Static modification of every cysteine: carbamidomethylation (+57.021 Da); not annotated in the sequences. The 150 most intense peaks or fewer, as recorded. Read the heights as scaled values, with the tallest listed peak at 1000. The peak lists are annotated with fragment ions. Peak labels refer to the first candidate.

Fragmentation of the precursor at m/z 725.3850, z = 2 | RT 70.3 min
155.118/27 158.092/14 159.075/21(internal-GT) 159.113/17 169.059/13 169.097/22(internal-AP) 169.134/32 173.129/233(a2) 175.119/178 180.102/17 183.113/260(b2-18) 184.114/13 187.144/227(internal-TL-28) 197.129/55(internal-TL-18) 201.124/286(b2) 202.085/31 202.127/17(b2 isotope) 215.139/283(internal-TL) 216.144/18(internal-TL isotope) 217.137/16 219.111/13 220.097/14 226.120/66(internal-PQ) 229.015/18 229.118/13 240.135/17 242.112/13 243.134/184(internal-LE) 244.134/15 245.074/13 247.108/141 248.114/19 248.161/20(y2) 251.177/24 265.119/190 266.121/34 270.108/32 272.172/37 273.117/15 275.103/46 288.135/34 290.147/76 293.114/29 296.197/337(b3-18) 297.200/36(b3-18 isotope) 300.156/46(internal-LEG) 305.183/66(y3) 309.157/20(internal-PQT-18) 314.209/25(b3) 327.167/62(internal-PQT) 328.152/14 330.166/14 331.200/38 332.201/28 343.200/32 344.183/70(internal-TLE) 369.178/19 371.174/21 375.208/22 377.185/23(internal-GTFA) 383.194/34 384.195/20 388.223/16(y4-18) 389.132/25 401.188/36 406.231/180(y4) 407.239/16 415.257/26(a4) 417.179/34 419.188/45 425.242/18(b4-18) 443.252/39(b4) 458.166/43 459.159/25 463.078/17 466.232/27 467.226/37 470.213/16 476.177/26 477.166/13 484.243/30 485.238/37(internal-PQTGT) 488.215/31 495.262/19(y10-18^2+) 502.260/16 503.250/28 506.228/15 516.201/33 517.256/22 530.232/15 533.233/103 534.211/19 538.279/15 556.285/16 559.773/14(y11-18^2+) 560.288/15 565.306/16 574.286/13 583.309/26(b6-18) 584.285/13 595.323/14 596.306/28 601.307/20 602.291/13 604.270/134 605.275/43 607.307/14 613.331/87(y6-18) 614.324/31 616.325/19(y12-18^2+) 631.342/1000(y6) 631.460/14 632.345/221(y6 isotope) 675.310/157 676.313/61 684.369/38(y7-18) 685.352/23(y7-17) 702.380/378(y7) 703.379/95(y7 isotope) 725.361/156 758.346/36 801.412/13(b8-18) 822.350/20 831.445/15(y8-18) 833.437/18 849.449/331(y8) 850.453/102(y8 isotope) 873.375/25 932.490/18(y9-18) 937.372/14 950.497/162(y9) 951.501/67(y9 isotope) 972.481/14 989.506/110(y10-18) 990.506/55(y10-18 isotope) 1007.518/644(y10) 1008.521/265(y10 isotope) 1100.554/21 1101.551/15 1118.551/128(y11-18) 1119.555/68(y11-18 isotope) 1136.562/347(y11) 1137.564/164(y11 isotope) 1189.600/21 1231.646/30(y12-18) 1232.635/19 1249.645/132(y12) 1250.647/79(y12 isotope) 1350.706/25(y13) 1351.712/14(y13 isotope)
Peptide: VTLEGTFAPQTGTK
ID confidence: very high
Modified residues: none
Formula: C64H104N16O22
Bonds covered: 11 of 13
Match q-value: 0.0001
Species: Bombyx mori

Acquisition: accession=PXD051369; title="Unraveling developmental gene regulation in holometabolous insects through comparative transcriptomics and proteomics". The sample was taken from Bombyx mori. Recorded for this sample: material: whole animal; time: egg, freshly laid (white); stage: egg. Digested with trypsin. Instrument and fragmentation method: Orbitrap Exploris 480, HCD.